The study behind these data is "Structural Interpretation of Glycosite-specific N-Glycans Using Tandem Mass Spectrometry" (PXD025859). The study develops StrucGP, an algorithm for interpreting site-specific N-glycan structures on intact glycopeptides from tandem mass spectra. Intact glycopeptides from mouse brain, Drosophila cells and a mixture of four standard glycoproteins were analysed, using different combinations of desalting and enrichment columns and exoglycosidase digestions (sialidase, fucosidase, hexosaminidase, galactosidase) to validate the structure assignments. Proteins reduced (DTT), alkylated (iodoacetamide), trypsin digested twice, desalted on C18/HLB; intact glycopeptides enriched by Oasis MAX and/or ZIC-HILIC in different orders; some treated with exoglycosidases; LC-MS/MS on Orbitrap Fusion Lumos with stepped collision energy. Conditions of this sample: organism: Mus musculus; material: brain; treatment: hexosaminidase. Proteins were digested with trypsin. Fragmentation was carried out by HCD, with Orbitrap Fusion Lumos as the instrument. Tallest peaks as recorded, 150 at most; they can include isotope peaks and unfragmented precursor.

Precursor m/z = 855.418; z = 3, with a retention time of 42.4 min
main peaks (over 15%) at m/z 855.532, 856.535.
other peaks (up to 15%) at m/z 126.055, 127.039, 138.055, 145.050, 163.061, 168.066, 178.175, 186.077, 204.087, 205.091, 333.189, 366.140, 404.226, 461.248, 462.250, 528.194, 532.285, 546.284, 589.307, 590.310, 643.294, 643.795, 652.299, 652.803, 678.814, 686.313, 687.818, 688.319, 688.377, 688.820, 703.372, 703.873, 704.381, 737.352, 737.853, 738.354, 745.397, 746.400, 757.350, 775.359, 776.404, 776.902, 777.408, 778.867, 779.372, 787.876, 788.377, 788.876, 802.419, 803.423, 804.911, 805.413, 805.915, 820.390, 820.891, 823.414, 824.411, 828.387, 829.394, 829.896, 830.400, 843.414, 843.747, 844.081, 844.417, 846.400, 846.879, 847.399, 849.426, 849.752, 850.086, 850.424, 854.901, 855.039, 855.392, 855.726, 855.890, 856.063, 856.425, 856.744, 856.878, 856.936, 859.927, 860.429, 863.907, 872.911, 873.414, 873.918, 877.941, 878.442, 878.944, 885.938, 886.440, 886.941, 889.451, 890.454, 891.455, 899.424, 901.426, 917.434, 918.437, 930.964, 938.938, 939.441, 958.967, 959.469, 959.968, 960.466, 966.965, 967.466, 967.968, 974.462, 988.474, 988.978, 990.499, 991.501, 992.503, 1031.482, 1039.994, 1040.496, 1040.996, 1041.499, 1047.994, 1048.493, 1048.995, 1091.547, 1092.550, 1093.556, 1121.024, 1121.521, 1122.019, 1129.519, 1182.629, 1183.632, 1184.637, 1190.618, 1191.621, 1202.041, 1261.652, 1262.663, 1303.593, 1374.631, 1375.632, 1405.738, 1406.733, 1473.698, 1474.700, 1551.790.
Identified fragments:
589.307,y(7)
802.419,y(10)
1091.547,y(13)
889.451,y(11)
990.499,y(12)
1092.550,y(13) 13C
745.397,y(9)
461.248,y(5)
846.400,b(11)
803.423,y(10) 13C
890.454,y(11) 13C
917.434,b(12)
1473.698,b(20)
1190.618,y(14)
590.310,y(7) 13C
532.285,y(6)
991.501,y(12) 13C
847.399,b(11) 13C
1474.700,b(20) 13C
1374.631,b(19)
333.189,y(3)
899.424,b(12)-18
775.359,b(10)
688.377,y(8)
1375.632,b(19) 13C
828.387,b(11)-18
1261.652,y(15)
824.411,y(21)(2+)
918.437,b(12) 13C
1093.556,y(13) 13C2
1191.621,y(14) 13C
746.400,y(9) 13C
757.350,b(10)-18
974.462,b(13)
404.226,y(4)
859.927,y(22)(2+)
462.250,y(5) 13C
1031.482,b(14)
1303.593,b(18)
930.964,y(24)(2+)
686.313,b(9)-18
1262.663,y(15) 13C
992.503,y(12) 13C2
860.429,y(22)(2+) 13C
891.455,y(11) 13C2
Peptide: STAGTGASAAAAGGGGSAAVTTSGGVGAGAGTR (confidence 0.99)
Elemental formula: C100H170N36O43 | Intensity explained: 19% | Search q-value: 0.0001 | Protein: Arf-GAP with GTPase, ANK repeat and PH domain-containing protein 2 (Agap2, Q3UHD9) | Measured neutral mass: 2563.232 Da | Order not fixed by the main ion series: S1-A9, G15-A18, G31-R33